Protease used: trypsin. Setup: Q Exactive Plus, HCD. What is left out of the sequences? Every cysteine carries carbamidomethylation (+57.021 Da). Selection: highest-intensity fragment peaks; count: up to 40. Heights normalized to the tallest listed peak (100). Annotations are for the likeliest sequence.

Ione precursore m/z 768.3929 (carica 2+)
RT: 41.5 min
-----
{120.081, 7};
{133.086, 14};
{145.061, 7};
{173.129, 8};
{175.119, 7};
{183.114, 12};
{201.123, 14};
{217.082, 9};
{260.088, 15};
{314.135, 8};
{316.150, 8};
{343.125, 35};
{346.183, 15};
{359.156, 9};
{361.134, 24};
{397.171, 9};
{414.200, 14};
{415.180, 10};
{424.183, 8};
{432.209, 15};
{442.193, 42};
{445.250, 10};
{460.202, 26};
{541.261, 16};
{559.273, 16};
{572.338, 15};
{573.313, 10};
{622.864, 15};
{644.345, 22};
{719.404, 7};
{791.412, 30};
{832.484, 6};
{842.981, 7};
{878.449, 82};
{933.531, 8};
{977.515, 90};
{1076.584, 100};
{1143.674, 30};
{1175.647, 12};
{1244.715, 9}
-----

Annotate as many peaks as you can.
y1 +R: 175.119
y4 +GGG: 346.183
y5 +V: 445.250
y6 +Q: 573.313
y7 +A: 644.345
y8 +F: 791.412
y9 +S: 878.449
y10 +V: 977.515
y11 +V: 1076.584
y12 +V: 1175.647
b2 +SG: 145.061
b3 +D: 260.088
b4 +T: 361.134
b5 +V: 460.202
b6 +V: 559.273
b4-H2O: 343.125
b5-H2O: 442.193
b6-H2O: 541.261
a5: 432.209
internal-TV-CO: 173.129
internal-TV-H2O: 183.114
internal-TV: 201.123
internal-DT: 217.082
internal-DTV: 316.150
imm(F): 120.081

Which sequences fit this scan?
{"SGDTVVVSFAQVGGGR": "99%"}